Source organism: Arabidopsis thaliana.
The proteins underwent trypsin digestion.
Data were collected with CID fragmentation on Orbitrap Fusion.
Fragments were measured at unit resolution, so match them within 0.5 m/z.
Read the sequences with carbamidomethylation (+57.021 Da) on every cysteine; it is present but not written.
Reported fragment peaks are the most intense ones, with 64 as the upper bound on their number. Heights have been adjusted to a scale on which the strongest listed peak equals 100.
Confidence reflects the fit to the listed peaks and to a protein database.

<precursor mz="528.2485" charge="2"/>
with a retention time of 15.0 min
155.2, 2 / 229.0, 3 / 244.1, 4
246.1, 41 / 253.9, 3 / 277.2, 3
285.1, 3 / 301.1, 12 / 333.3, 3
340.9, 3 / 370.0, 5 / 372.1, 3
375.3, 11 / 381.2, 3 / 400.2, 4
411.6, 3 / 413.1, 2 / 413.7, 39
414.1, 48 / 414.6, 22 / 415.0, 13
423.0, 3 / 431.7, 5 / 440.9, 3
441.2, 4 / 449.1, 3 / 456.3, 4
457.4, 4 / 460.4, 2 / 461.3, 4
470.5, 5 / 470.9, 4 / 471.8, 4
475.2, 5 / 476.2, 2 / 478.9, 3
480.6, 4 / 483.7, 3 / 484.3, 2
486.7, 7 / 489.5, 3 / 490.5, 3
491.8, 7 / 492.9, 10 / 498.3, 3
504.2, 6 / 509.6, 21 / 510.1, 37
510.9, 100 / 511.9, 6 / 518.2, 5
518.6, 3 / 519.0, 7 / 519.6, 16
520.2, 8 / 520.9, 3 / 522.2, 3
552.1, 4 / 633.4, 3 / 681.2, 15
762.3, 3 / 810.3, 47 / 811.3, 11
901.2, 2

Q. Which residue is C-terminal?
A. That is arginine (R).

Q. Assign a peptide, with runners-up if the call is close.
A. HREEEEAR
Probability: 99%

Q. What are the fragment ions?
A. 246.1: y2, 277.2: b2-17, 375.3: y3, 504.2: y4, 519.6: precursor-18^2+, 520.2: precursor-17^2+, 552.1: b4, 681.2: b5, 762.3: y6, 810.3: b6, 811.3: b6 isotope

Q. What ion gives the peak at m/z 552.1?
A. Ion b4 is the peak at m/z 552.1: the first 4 residues (HREE), charge 1+.

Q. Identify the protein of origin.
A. Protein RRC1 (RRC1, Q9C5J3), residues 16 to 23 (other genes whose proteins hold it: 1).